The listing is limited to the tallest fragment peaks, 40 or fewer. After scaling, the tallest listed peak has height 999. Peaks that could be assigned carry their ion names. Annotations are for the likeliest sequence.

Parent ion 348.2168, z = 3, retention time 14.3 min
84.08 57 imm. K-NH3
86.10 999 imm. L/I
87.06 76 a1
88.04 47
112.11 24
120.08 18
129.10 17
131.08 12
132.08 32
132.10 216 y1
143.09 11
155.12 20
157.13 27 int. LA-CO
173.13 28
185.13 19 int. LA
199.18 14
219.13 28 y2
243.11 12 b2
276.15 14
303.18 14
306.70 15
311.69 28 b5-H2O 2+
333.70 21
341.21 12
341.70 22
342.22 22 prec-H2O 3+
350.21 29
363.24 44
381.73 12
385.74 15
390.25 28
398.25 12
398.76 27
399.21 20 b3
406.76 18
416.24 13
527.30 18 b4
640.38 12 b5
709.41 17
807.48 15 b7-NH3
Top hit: NQRKLLASL (confidence 0.99)
PTMs: none; Elemental formula: C45H83N15O13; Calculated mass: 1041.6295 Da; Error: -0.9 ppm; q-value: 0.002; Source protein: Transcription intermediary factor 1-beta (TRIM28, Q13263); Residues: 251-259; Precursor neutral mass: 1041.629 Da

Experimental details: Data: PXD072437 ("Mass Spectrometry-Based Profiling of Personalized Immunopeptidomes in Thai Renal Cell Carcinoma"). The sample material stems from Homo sapiens. Recorded for this sample: material: kidney tumour tissue; clinical group: renal cell carcinoma; extract: HLA class I immunopeptides (W6/32 immunoprecipitation); fraction: 3. Enzyme field: none; sample not digested. The data come from Q Exactive HF.